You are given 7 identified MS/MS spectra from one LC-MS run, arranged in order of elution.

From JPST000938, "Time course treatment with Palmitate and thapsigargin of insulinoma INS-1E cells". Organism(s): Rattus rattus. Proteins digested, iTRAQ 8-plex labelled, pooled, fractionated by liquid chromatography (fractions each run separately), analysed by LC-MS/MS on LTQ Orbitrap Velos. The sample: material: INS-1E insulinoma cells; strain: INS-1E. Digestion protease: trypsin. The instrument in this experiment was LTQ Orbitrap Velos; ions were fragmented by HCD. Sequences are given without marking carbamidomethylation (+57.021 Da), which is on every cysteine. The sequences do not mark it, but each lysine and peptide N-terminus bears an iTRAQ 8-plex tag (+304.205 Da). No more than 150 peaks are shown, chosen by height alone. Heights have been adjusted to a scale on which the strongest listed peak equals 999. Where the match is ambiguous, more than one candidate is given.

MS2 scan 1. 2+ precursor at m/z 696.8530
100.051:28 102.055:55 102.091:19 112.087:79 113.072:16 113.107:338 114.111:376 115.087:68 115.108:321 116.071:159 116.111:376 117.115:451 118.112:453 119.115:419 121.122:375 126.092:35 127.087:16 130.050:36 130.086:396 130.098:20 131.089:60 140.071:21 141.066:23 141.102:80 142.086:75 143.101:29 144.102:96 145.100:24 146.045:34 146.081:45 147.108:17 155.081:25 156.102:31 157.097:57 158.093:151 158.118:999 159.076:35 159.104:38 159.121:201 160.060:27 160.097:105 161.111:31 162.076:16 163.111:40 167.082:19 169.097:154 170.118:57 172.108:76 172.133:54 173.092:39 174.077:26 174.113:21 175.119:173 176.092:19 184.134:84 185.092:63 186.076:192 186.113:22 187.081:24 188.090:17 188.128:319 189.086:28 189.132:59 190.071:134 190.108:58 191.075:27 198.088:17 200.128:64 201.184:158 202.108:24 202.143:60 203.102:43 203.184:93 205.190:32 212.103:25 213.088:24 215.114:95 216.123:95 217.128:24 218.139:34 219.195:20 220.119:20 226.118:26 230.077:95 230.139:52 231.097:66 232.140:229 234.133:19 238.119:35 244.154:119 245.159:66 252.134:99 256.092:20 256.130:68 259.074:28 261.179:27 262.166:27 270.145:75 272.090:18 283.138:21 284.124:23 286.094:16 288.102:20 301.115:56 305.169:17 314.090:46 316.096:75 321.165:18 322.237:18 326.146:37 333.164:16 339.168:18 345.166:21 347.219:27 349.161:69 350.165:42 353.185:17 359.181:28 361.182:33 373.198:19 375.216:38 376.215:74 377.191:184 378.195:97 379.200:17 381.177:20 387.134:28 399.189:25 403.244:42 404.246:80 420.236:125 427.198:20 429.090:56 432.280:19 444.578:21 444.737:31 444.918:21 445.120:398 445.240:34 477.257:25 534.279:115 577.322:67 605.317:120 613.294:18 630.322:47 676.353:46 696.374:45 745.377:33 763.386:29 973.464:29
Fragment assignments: imm E (102.055), imm R-17 (112.087), reporter ion (113.107), reporter ion (114.111), reporter ion (115.108), reporter ion (116.111), reporter ion (117.115), reporter ion (118.112), reporter ion (119.115), reporter ion (121.122), y1-17 (158.093), y1 (175.119), y2-17 (215.114), y2 (232.140), y7(2+) (359.181), y3 (361.182), b1 (420.236), b2 (477.257), b3 (534.279), a4 (577.322), b4 (605.317), y6-17 (613.294), y6 (630.322), b5 (676.353), b6-18 (745.377), b6 (763.386), y11 (973.464)
Hits:
- DGGAASPATEGR (confidence 99%)
Precursor neutral mass: 1391.691 Da

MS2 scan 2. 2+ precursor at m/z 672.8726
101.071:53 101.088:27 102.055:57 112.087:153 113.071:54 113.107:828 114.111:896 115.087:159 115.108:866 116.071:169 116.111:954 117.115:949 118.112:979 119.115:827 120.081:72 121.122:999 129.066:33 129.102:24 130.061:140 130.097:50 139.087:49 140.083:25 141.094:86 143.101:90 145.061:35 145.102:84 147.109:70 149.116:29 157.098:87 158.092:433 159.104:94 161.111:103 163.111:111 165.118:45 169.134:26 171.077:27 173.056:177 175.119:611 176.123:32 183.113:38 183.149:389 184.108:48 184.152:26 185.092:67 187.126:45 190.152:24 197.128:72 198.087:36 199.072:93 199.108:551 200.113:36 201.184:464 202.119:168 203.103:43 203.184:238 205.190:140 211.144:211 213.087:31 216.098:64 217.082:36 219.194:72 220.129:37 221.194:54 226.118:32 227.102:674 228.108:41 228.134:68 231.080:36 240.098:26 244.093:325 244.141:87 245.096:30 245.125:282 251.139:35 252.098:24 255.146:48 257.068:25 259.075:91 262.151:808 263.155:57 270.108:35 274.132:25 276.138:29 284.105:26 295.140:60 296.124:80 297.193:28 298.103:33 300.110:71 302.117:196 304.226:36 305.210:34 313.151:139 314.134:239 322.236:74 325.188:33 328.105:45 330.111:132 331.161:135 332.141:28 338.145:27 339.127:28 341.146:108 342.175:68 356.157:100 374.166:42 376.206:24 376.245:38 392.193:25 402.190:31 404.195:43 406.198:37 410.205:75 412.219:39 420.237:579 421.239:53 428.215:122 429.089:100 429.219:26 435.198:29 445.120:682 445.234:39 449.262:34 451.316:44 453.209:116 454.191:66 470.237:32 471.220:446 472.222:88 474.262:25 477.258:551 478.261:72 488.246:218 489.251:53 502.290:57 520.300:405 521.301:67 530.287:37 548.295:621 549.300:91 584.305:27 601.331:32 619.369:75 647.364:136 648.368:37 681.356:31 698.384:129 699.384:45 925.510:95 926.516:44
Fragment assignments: imm E (102.055), imm R-17 (112.087), reporter ion (113.107), reporter ion (114.111), reporter ion (115.108), reporter ion (116.111), reporter ion (117.115), reporter ion (118.112), reporter ion (119.115), reporter ion (121.122), y1-17 (158.092), y1 (175.119), y1 iso1 (176.123), int. GAV (228.134), y2-18 (244.141), y2-17 (245.125), y2 (262.151), y2 iso1 (263.155), int. PES-18 (296.124), whole tag (305.210), int. PES (314.134), int. GAVP (325.188), y3-17 (374.166), b1 (420.237), b1 iso1 (421.239), a2 (449.262), y4-18 (470.237), y4-17 (471.220), y4-17 iso1 (472.222), b2 (477.258), b2 iso1 (478.261), y4 (488.246), y4 iso1 (489.251), a3 (520.300), a3 iso1 (521.301), b3-18 (530.287), b3 (548.295), b3 iso1 (549.300), y5-17 (584.305), y5 (601.331), a4 (619.369), b4 (647.364), b4 iso1 (648.368), y6-17 (681.356), y6 (698.384), y6 iso1 (699.384), y9 (925.510), y9 iso1 (926.516)
Hits:
- DGAVPLPESR (confidence 99%)
Precursor neutral mass: 1343.731 Da

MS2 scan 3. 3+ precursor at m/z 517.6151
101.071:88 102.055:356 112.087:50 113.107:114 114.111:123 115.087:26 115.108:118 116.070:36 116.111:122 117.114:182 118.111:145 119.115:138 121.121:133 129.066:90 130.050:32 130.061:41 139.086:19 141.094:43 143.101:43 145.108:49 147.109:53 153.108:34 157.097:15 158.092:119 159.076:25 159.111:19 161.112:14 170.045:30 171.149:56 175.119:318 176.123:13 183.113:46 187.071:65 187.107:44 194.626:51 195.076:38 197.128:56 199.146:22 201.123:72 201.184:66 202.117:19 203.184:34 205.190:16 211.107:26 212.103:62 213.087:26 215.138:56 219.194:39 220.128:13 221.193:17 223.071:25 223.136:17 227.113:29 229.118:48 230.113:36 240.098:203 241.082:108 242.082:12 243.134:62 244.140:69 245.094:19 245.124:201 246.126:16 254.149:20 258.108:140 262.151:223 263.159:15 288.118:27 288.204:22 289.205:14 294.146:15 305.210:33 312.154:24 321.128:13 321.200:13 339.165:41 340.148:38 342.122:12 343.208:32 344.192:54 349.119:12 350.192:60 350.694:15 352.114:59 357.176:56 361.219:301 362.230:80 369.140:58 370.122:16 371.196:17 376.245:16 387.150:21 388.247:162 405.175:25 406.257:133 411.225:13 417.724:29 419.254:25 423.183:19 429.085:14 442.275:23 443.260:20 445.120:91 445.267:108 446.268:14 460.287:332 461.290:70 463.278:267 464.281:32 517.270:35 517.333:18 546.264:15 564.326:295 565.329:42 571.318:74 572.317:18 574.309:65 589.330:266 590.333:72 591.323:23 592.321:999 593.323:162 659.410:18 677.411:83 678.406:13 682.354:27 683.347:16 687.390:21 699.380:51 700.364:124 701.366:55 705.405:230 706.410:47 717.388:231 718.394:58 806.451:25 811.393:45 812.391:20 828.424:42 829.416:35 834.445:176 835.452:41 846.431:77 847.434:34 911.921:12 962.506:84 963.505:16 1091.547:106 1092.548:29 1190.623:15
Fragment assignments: imm Q (101.071), imm E (102.055), imm R-17 (112.087), reporter ion (113.107), reporter ion (114.111), reporter ion (115.108), reporter ion (116.111), reporter ion (117.114), reporter ion (118.111), reporter ion (119.115), reporter ion (121.121), y1-17 (158.092), int. GE-28 (159.076), int. VS-28 (159.111), int. VV-28 (171.149), y1 (175.119), y1 iso1 (176.123), int. GE (187.071), int. VS (187.107), int. VV (199.146), int. EV-28 (201.123), int. EV-18 (211.107), int. EL-28 (215.138), int. EV (229.118), int. EQ-28 (230.113), int. EQ-18 (240.098), int. EL (243.134), y2-18 (244.140), y2-17 (245.124), y2-17 iso1 (246.126), int. EQ (258.108), y2 (262.151), y2 iso1 (263.159), whole tag (305.210), int. QEV-18 (339.165), y3-18 (343.208), y3-17 (344.192), y6-18(2+) (350.192), y6-18(2+) iso1 (350.694), int. QEV (357.176), y3 (361.219), int. EQE-18 (369.140), int. LEQ (371.196), int. EQE (387.150), b1 (406.257), y4-18 (442.275), y4-17 (443.260), b2-18 (445.267), b2-18 iso1 (446.268), y4 (460.287), y4 iso1 (461.290), b2 (463.278), b2 iso1 (464.281), a3 (564.326), a3 iso1 (565.329), y5-18 (571.318), y5-18 iso1 (572.317), b3-18 (574.309), y5 (589.330), y5 iso1 (590.333), b3 (592.321), b3 iso1 (593.323), a4 (677.411), a4 iso1 (678.406), b4-18 (687.390), y6-18 (699.380), y6-17 (700.364), y6-17 iso1 (701.366), b4 (705.405), b4 iso1 (706.410), y6 (717.388), y6 iso1 (718.394), a5 (806.451), y7-18 (828.424), y7-18 iso1 (829.416), b5 (834.445), b5 iso1 (835.452), y7 (846.431), y7 iso1 (847.434), b6 (962.506), b6 iso1 (963.505), b7 (1091.547), b7 iso1 (1092.548), b8 (1190.623)
Hits:
- TGELEQEVVSR (confidence 99%)
Precursor neutral mass: 1549.823 Da

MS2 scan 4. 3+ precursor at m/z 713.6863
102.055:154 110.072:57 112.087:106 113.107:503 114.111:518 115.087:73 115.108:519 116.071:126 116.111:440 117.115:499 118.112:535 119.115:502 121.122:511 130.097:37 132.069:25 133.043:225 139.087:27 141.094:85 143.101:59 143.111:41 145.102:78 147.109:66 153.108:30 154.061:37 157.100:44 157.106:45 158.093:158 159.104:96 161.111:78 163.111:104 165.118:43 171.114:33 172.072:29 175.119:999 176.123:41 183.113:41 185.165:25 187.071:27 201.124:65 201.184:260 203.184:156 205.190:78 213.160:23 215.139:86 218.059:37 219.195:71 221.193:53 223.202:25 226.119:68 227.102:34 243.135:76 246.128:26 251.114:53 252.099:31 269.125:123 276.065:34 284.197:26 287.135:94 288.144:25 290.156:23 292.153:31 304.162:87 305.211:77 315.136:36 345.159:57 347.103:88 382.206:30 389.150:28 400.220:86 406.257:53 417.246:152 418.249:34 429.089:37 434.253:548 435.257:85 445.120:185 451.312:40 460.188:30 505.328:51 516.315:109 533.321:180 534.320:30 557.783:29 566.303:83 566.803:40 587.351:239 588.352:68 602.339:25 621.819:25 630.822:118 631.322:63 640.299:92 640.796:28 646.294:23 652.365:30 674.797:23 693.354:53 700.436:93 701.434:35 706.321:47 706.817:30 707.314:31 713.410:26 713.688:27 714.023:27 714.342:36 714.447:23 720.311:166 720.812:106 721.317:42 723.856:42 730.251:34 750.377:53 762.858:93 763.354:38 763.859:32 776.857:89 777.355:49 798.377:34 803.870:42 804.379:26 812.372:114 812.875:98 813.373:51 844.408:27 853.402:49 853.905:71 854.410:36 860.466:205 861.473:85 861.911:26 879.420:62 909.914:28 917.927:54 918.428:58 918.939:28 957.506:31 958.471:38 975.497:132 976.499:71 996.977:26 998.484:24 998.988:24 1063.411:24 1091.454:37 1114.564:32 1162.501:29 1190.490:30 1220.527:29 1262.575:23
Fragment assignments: imm E (102.055), imm R-17 (112.087), reporter ion (113.107), reporter ion (114.111), reporter ion (115.108), reporter ion (116.111), reporter ion (117.115), reporter ion (118.112), reporter ion (119.115), reporter ion (121.122), imm C(cam) (133.043), y1-18 (157.106), y1-17 (158.093), int. AV (171.114), y1 (175.119), y1 iso1 (176.123), int. VL-28 (185.165), int. GE (187.071), int. VL (213.160), int. LE-28 (215.139), int. CG (218.059), int. LE (243.135), int. DC (276.065), int. IAV (284.197), y2-17 (287.135), y2 (304.162), whole tag (305.211), int. CIA (345.159), int. CGE (347.103), int. DCI (389.150), y3-17 (400.220), a1 (406.257), y3 (417.246), y3 iso1 (418.249), b1 (434.253), b1 iso1 (435.257), int. DCIA (460.188), a2 (505.328), y4 (516.315), b2 (533.321), b2 iso1 (534.320), y9-17(2+) (557.783), y9(2+) (566.303), y9(2+) iso1 (566.803), y5 (587.351), y5 iso1 (588.352), y10-18(2+) (621.819), y10(2+) (630.822), y10(2+) iso1 (631.322), b8(2+) (640.299), b8(2+) iso1 (640.796), b3 (693.354), y6 (700.436), y6 iso1 (701.434), precursor(3+) (713.688), precursor(3+) iso1 (714.023), b9(2+) (720.311), b9(2+) iso1 (720.812), b9(2+) iso2 (721.317), y12(2+) (723.856), b4 (750.377), b10(2+) (776.857), b10(2+) iso1 (777.355), y13(2+) (803.870), y13(2+) iso1 (804.379), b11(2+) (812.372), b11(2+) iso1 (812.875), b11(2+) iso2 (813.373), y14(2+) (853.402), y14(2+) iso1 (853.905), y14(2+) iso2 (854.410), y7 (860.466), y7 iso1 (861.473), b12(2+) (861.911), b5 (879.420), y8-17 (958.471), y8 (975.497), y8 iso1 (976.499), y9-17 (1114.564), b8-17 (1262.575)
Hits:
- EVCGEERDCIAVLER (confidence 99%)
Precursor neutral mass: 2138.037 Da

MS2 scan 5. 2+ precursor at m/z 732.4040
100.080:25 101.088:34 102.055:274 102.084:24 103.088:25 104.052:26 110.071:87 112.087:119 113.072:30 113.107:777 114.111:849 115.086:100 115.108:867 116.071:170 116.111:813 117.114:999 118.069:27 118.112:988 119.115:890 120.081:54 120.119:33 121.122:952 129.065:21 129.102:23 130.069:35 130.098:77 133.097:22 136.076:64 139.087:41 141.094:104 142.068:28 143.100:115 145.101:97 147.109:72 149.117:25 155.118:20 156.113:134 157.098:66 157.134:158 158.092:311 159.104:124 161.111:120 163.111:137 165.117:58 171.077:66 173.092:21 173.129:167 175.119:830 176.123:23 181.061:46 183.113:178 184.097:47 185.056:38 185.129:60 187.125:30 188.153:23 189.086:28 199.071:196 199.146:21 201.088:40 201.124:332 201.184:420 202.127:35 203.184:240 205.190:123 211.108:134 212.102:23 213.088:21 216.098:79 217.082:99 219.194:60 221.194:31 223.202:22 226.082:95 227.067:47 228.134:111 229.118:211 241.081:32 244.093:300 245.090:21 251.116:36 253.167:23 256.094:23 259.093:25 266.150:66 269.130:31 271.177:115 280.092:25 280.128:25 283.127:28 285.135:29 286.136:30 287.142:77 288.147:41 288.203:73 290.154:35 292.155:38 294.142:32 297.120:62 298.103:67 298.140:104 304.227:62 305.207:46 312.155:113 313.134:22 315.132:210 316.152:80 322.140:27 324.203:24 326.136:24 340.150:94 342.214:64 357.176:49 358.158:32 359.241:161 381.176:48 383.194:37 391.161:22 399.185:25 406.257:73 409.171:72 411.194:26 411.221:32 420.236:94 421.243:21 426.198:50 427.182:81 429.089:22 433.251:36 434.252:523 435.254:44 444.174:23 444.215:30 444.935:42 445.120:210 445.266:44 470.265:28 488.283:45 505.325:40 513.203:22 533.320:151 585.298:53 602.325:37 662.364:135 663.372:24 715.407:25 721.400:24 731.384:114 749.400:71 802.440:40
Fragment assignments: imm E (102.055), imm R-17 (112.087), reporter ion (113.107), reporter ion (114.111), reporter ion (115.108), reporter ion (116.111), reporter ion (117.114), reporter ion (118.112), reporter ion (119.115), reporter ion (120.119), reporter ion (121.122), y1-17 (158.092), y1 (175.119), y1 iso1 (176.123), y2-17 (271.177), y2 (288.203), int. NEA-18 (297.120), int. VES-18 (298.140), whole tag (305.207), int. NEA (315.132), int. VES (316.152), y3-17 (342.214), int. LNE (357.176), y3 (359.241), a1 (406.257), b1 (434.252), b1 iso1 (435.254), int. ESLN (444.215), y4-18 (470.265), y4 (488.283), a2 (505.325), b2 (533.320), y5-17 (585.298), y5 (602.325), b3 (662.364), b3 iso1 (663.372), y6 (715.407), a4 (721.400), b4 (749.400), y7 (802.440)
Hits:
- EVESLNEALR (confidence 99%)
Precursor neutral mass: 1462.793 Da

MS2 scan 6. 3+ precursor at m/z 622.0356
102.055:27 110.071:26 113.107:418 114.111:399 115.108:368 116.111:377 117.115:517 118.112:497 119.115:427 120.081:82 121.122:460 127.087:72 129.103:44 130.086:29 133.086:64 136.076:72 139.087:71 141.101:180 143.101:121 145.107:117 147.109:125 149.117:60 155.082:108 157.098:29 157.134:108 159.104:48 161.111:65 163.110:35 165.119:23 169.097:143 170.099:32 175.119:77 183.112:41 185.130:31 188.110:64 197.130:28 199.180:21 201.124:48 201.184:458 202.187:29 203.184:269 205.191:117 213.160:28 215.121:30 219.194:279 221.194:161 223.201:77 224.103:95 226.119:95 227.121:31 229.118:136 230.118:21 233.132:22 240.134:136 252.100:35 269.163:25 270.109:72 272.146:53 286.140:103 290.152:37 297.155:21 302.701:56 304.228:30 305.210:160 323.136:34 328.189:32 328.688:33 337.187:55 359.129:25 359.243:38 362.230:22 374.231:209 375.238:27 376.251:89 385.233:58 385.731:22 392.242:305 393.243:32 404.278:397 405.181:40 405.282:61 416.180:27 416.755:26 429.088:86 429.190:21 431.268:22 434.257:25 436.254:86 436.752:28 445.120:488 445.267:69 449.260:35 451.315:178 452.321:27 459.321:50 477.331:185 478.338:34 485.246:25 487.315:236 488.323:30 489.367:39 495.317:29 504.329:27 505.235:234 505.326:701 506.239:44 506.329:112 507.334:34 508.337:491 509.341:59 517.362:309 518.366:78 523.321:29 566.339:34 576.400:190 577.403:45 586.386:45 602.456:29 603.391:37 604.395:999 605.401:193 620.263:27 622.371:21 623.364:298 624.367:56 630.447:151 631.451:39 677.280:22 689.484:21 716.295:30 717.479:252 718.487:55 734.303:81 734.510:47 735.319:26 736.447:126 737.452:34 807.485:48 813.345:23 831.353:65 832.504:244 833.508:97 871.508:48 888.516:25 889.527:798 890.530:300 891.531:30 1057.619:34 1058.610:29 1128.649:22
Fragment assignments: reporter ion (113.107), reporter ion (114.111), reporter ion (115.108), reporter ion (116.111), reporter ion (117.115), reporter ion (118.112), reporter ion (119.115), reporter ion (121.122), int. GPA (226.119), int. GPA iso1 (227.121), int. PAA (240.134), int. DGP (270.109), int. LDG (286.140), int. GPAA (297.155), whole tag (305.210), int. VLD (328.189), b1 (392.242), b1 iso1 (393.243), y1 (451.315), y1 iso1 (452.321), a2 (477.331), a2 iso1 (478.338), b2-18 (487.315), b2-18 iso1 (488.323), b2 (505.326), b2 iso1 (506.329), b2 iso2 (507.334), y2 (508.337), y2 iso1 (509.341), a3 (576.400), a3 iso1 (577.403), b3-18 (586.386), b3 (604.395), b3 iso1 (605.401), a4 (689.484), b4 (717.479), b4 iso1 (718.487), y4 (736.447), y4 iso1 (737.452), y5 (807.485), b5 (832.504), b5 iso1 (833.508), b6-18 (871.508), b6 (889.527), b6 iso1 (890.530), b6 iso2 (891.531), b8 (1057.619), b8 iso1 (1058.610), b9 (1128.649)
Hits:
- SLVLDGPAALDGK (confidence 99%)
Precursor neutral mass: 1863.085 Da

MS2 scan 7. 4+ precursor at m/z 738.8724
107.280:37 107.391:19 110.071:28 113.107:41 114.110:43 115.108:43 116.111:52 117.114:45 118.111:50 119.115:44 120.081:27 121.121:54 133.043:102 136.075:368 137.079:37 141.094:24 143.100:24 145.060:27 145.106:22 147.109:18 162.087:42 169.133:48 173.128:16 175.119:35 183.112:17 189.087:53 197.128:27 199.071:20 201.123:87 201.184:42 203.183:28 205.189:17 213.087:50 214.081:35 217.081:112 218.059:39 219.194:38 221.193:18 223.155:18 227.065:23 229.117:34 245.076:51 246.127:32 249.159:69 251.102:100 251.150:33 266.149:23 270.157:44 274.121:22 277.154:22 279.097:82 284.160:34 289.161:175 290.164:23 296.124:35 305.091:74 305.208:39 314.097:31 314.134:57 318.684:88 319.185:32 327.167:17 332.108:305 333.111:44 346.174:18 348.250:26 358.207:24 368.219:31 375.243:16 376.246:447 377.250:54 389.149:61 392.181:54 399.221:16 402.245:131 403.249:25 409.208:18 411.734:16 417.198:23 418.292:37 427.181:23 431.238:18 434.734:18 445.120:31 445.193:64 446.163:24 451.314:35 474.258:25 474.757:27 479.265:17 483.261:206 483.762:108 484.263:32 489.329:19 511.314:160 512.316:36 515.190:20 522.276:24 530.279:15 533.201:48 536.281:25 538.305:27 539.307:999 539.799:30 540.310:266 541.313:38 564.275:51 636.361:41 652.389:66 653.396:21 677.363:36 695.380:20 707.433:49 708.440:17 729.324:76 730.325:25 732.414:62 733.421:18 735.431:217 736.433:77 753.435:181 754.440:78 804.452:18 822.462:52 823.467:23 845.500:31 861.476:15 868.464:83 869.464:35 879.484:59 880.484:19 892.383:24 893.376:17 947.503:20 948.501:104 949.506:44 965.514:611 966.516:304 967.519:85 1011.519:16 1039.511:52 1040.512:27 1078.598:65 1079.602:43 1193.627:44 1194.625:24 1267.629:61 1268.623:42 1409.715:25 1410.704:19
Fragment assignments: imm H (110.071), reporter ion (113.107), reporter ion (114.110), reporter ion (115.108), reporter ion (116.111), reporter ion (117.114), reporter ion (118.111), reporter ion (119.115), reporter ion (121.121), imm C(cam) (133.043), imm Y (136.075), imm Y iso1 (137.079), int. SG (145.060), int. PV-28 (169.133), int. LS-28 (173.128), y1 (175.119), int. LS-18 (183.112), int. SE-28 (189.087), int. PV (197.128), int. SE-18 (199.071), int. LS (201.123), int. PD (213.087), int. SE (217.081), int. GC (218.059), int. IH-28 (223.155), int. ED-18 (227.065), int. LD (229.117), int. ED (245.076), int. CL-28 (246.127), int. YL-28 (249.159), int. DY-28 (251.102), int. IH (251.150), int. PVS-18 (266.149), y5(2+) (270.157), int. CL (274.121), int. YL (277.154), int. DY (279.097), int. PVS (284.160), y3 (289.161), y3 iso1 (290.164), int. PDT-18 (296.124), int. SGC (305.091), whole tag (305.208), int. SED-18 (314.097), int. PDT (314.134), int. SED (332.108), int. SED iso1 (333.111), a1 (348.250), y7-18(2+) (368.219), b1 (376.246), b1 iso1 (377.250), int. CLD (389.149), int. LDY (392.181), y4 (402.245), y4 iso1 (403.249), y8(2+) (434.734), int. LSED (445.193), int. GCLD (446.163), y9-18(2+) (474.258), y9-18(2+) iso1 (474.757), y9(2+) (483.261), y9(2+) iso1 (483.762), y9(2+) iso2 (484.263), a2 (511.314), a2 iso1 (512.316), y5-17 (522.276), b2 (539.307), y10(2+) (539.799), b2 iso1 (540.310), b2 iso2 (541.313), int. PDTIH (564.275), b3 (636.361), y6 (652.389), y6 iso1 (653.396), int. PDTIHI (677.363), a4 (707.433), a4 iso1 (708.440), b4 (735.431), b4 iso1 (736.433), y7 (753.435), y7 iso1 (754.440), b5-18 (804.452), b5 (822.462), b5 iso1 (823.467), b6-18 (861.476), y8 (868.464), y8 iso1 (869.464), b6 (879.484), b6 iso1 (880.484), y9-18 (947.503), y9-17 (948.501), y9-17 iso1 (949.506), y9 (965.514), y9 iso1 (966.516), y9 iso2 (967.519), a7 (1011.519), b7 (1039.511), b7 iso1 (1040.512), y10 (1078.598), y10 iso1 (1079.602), y11 (1193.627), y11 iso1 (1194.625), b9 (1267.629), b9 iso1 (1268.623), y13 (1409.715), y13 iso1 (1410.704)
Hits:
- AYPVSGCLDYLSEDLPDTIHIGGR (confidence 99%)
Precursor neutral mass: 2951.460 Da